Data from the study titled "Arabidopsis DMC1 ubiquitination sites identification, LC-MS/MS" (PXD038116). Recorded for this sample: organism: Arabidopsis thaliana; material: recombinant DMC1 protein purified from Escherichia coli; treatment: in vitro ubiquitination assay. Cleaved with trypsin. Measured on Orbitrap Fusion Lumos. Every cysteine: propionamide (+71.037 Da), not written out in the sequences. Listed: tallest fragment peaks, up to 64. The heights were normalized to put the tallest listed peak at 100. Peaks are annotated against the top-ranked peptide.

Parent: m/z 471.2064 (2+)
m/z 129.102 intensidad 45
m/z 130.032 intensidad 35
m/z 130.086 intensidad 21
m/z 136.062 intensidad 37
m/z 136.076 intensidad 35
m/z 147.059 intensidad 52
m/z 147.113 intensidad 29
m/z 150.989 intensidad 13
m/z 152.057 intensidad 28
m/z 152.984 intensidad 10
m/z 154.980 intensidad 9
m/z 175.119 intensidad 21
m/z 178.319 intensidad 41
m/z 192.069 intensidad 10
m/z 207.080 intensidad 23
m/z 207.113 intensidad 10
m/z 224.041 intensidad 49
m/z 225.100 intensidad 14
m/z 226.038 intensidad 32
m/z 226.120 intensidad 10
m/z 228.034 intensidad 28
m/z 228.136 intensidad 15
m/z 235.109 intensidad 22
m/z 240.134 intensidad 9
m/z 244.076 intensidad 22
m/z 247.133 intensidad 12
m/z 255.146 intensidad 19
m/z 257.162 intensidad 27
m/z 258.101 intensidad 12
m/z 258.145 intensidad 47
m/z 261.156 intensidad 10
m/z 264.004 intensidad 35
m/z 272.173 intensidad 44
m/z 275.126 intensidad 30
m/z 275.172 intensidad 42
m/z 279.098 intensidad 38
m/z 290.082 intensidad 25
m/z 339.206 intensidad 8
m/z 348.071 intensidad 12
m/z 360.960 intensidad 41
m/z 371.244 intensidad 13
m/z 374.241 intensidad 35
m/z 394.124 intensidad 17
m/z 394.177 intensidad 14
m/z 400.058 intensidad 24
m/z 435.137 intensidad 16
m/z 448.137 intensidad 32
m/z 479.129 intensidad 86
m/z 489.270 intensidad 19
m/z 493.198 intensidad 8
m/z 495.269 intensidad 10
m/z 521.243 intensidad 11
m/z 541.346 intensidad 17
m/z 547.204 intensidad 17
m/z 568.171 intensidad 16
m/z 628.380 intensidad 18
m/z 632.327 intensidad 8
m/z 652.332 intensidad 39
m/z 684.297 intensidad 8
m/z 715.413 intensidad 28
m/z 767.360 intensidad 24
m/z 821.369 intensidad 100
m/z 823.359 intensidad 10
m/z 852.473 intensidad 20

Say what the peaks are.
y1-H2O = 129.102, y1-NH3 = 130.086, immonium Y = 136.076, a1 = 147.059, y1 = 147.113, y2-H2O = 257.162, y2-NH3 = 258.145, y2 = 275.172, b2 = 290.082, y3 = 374.241, int. DYD = 394.124, b3-H2O = 435.137, y4 = 489.270, int. DYDV = 493.198, b4 = 568.171, y5 = 652.332, y6 = 767.360

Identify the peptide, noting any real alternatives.
CDYDVQK (prob. 0.99)

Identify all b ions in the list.
b2 and b4.